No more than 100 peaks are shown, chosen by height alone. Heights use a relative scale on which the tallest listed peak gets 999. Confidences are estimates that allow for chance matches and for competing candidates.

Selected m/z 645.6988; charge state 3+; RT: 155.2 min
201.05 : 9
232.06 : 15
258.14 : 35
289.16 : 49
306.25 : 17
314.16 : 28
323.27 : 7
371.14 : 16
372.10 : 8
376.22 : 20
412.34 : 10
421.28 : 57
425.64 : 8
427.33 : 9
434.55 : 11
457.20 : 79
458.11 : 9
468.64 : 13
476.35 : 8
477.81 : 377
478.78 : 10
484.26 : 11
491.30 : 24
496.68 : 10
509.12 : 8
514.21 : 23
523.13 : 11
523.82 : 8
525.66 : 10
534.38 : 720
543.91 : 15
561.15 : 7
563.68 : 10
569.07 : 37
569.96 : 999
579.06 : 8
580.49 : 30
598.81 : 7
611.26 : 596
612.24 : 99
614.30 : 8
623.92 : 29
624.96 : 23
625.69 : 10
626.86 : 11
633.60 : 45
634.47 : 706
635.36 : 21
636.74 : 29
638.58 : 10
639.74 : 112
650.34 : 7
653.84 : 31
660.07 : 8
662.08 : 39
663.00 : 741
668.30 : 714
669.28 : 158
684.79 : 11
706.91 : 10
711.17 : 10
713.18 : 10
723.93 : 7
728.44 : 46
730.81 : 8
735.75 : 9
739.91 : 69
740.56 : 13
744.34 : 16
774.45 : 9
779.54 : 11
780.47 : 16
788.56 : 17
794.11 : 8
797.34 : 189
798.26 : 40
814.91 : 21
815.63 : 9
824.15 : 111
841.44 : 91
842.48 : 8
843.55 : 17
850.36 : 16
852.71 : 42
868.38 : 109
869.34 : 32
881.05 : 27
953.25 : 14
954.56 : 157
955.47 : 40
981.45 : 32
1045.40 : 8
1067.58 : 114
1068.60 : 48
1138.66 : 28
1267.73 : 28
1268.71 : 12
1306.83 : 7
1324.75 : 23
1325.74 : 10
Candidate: (tmt)-AGGALELLLAEGPGPAGGR (confident)
Mods: a TMT 6/10/11-plex tag on the N-terminus; Calculated mass: 1934.0788 Da; Precursor error: -2.2 ppm; Intensity explained: 87%; Bonds covered: 11 of 18; Species: Homo sapiens; Neutral mass: 1934.075 Da; Residues whose order the peaks leave open: A1-E6, P15-A16
Assigned peaks:
y3: 289.16
y5: 457.20
y6: 514.21
y7: 611.26
y8: 668.30
y9: 797.34
y10: 868.38
y11: 981.45
y11^2+: 491.30
b6: 728.44
b7: 841.44
b8: 954.56
b8^2+: 477.81
b9: 1067.58
b9^2+: 534.38
b10: 1138.66
b10^2+: 569.96
b11: 1267.73
b11^2+: 634.47
b12: 1324.75
b12^2+: 663.00
b14^2+: 739.91
b16^2+: 824.15
b18^2+: 881.05
b12-H2O^2+: 653.84
b16-H2O^2+: 814.91
parent-H2O^3+: 639.74
y5 isotope: 458.11
y7 isotope: 612.24
y8 isotope: 669.28
y9 isotope: 798.26
b7 isotope: 842.48
y10 isotope: 869.34
b8 isotope: 955.47
b9 isotope: 1068.60
b11 isotope: 1268.71
b12 isotope: 1325.74

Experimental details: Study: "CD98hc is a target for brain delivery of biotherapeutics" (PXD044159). The biological material was derived from Homo sapiens. Digestion protease: trypsin. Acquisition details: instrument Orbitrap Fusion, fragmentation CID. Fragment masses are of low resolution, good to about 0.5 m/z.